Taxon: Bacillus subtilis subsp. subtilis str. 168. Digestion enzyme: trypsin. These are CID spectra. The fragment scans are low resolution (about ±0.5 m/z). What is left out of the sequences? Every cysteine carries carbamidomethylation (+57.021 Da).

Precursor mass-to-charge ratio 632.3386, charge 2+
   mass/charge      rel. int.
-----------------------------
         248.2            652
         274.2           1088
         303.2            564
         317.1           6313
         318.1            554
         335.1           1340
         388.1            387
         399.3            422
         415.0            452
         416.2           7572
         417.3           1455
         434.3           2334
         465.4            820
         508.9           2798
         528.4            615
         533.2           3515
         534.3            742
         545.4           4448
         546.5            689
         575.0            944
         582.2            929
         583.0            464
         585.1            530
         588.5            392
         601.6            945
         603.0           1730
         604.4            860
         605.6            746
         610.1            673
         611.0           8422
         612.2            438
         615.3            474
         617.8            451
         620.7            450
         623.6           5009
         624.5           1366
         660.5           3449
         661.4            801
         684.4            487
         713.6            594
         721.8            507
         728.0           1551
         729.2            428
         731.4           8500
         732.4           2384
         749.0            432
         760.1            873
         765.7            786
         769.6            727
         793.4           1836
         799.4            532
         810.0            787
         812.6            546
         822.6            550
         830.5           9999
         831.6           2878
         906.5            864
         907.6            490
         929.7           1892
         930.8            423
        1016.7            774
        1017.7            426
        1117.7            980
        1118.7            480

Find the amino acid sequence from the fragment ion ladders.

The precursor's neutral mass is 1262.663 Da, given m/z 632.3386 and charge 2+.

y ladder (C-terminus first), start = water + proton (19.018):
y2 303.2: +284.2 = maybe F + H, or H + M(+15.99), or K/Q + R; order not shown
y4 545.4: +242.2 = maybe E + L/I, or K/Q + N; order not shown
y5 660.5: +115.1 = D
y6 731.4: +70.9 = A
y7 830.5: +99.1 = V
y8 929.7: +99.2 = V
y9 1016.7: +87.0 = S
The last y ion falls 247.0 short of MH+, which corresponds to maybe C(+57.02) + S; order not shown

Starting from a proton (1.007), the b series reads from the N-terminus:
b2 248.2: +247.2 = maybe C(+57.02) + S; order not shown
b3 335.1: +86.9 = S
b4 434.3: +99.2 = V
b5 533.2: +98.9 = V
b6 604.4: +71.2 = A
b ion 1117.7: +513.3 = a stretch of undetermined residues
Spacing between the final b ion and MH+ minus water: 128.0 = K/Q

Joining the ladders at b 1117.7 and y 303.2: 156.2 = R

That gives (247.2 Da)SVVAD(242.2 Da)R(K/Q); these steps do not settle the rest.

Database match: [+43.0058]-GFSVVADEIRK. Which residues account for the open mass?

The gap of 247.2 is [+43.0058]-GF, calculated 247.096.
The gap of 242.2 is EI, calculated 242.127.
The peptide's calculated mass is 1262.662 Da.

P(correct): 0.90
Ions assigned: {"b2": 248.2, "y2": 303.2, "b3-H2O": 317.1, "b3": 335.1, "y3-NH3": 399.3, "b4": 434.3, "y8²⁺": 465.4, "y9²⁺": 508.9, "y4-NH3": 528.4, "b5": 533.2, "b5 isotope": 534.3, "y4": 545.4, "y4 isotope": 546.5, "y10²⁺": 582.2, "b6": 604.4, "prec-H2O²⁺": 623.6, "y5": 660.5, "y5 isotope": 661.4, "y6": 731.4, "y6 isotope": 732.4, "y7-H2O": 812.6, "y7": 830.5, "y7 isotope": 831.6, "y8": 929.7, "y8 isotope": 930.8, "y9": 1016.7, "y9 isotope": 1017.7, "b10": 1117.7, "b10 isotope": 1118.7}